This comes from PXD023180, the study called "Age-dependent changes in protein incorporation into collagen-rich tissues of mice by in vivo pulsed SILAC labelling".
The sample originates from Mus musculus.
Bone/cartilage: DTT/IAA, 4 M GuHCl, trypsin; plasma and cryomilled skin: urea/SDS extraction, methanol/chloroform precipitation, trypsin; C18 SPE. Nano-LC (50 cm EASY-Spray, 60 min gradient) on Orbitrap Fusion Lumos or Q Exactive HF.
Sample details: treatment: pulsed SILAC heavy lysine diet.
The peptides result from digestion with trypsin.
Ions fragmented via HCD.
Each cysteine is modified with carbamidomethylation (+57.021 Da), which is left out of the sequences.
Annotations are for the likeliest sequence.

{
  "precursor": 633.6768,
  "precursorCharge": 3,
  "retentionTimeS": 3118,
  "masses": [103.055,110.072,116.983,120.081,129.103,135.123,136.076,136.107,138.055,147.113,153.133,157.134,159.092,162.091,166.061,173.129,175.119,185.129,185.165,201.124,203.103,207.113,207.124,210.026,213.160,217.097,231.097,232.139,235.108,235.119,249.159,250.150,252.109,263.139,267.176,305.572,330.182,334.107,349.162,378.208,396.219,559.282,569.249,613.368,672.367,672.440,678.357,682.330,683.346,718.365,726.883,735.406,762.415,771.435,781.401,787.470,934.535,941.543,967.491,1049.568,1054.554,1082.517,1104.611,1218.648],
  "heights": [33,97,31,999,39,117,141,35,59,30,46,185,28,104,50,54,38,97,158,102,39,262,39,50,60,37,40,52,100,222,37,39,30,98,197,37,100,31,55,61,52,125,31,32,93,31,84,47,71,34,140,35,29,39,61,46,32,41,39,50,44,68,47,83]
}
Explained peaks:
  153.13 y1
  267.18 y2
  396.22 y3
  559.28 y4
  672.37 y5
  771.44 y6
  941.54 y8
  1104.61 y9
  1218.65 y10
  678.36 y11^2
  726.88 y12^2
  235.11 b2
  135.12 y1-H2O
  136.11 y1-NH3
  250.15 y2-NH3
  378.21 y3-H2O
  718.37 y12-NH3^2
  217.10 b2-H2O
  330.18 b3-H2O
  207.11 a2
  173.13 SL-CO internal
  185.17 LV-CO internal
  201.12 SL internal
  207.12 PH-CO internal
  213.16 LV internal
  235.12 PH internal
  252.11 HN internal
  349.16 PHN internal
  569.25 PHNYG internal
  682.33 PHNYGL internal
  110.07 immonium H
  120.08 immonium F
  136.08 immonium Y
Candidates:
  FSLVPHNYGLVLYENK[Label:13C(6)]: 0.99
Chemical formula: C84[13C]6H133N21O24; Theoretical neutral mass: 1898.0034 Da; Error: +2.7 ppm; Source protein: Protein Niban 2 (Niban2, Q8R1F1); Species: Mus musculus